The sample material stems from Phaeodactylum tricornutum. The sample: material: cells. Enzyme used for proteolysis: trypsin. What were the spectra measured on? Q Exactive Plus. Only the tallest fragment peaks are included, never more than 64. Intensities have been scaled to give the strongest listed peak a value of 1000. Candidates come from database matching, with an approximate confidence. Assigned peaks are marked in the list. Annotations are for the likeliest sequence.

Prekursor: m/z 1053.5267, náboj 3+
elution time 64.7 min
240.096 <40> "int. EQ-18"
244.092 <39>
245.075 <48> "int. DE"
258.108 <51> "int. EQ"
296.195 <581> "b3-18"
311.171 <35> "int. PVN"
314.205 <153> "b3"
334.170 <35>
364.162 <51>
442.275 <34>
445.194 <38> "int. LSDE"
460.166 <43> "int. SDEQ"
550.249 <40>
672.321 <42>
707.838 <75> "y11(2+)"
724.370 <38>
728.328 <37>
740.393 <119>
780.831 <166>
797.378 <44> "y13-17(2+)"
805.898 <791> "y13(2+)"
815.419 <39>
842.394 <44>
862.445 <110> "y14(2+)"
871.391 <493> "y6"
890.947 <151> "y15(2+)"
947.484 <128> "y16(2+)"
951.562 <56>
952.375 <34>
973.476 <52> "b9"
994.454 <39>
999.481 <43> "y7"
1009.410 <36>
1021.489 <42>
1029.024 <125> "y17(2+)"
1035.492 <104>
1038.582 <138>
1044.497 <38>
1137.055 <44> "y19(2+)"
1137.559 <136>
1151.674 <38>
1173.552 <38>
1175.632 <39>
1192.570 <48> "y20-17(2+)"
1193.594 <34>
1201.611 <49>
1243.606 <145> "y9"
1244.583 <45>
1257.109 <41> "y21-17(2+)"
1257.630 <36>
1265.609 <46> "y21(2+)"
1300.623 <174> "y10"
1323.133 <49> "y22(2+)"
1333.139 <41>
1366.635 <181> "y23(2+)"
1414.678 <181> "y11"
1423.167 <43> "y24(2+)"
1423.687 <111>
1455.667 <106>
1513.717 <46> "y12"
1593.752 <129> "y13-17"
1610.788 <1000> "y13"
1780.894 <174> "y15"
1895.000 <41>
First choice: LTVLSDEQSEYIGIPVNGPFKPD[+57.0215]TYRY
Certainty: 0.65